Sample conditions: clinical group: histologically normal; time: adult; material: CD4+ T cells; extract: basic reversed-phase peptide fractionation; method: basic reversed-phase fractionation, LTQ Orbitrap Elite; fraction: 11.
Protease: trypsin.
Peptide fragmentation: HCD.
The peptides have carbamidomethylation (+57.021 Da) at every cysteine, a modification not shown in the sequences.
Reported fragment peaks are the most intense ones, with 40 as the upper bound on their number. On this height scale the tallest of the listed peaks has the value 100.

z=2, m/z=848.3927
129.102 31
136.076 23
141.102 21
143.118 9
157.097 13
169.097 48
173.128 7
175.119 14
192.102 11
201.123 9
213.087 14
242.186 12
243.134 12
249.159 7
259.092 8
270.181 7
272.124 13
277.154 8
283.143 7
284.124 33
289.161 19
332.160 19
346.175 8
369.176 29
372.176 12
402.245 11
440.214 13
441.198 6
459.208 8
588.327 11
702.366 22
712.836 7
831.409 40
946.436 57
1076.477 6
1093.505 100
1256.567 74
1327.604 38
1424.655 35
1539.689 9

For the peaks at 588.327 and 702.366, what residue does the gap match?
Spacing 114.039 -> asparagine (N), residue mass 114.043.

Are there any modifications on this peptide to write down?
Yes, as follows: carbamylation on the N-terminus.

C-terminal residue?
R (arginine).

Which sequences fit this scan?
#1 [Carbamyl]-IDPAYFDENWLNR (99%)

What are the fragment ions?
a1	129.10
imm. Y	136.08
int PA-CO	141.10
b1	157.10
int PA	169.10
y1	175.12
int DP	213.09
b2	272.12
int DPA	284.12
y2	289.16
int PAY	332.16
b3	369.18
y3	402.25
b4	440.21
y4	588.33
y5	702.37
y11^2+	712.84
y6	831.41
y7	946.44
y8-NH3	1076.48
y8	1093.51
y9	1256.57
y10	1327.60
y11	1424.66
y12	1539.69

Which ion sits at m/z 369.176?
m/z 369.176 is due to b3, that is, the first 3 residues (IDP), charge 1+.

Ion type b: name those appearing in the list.
b1, b2, b3 and b4.

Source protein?
Protein Hook homolog 3 (HOOK3, Q86VS8), residues 48 to 60.

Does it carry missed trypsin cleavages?
Missed sites: 0.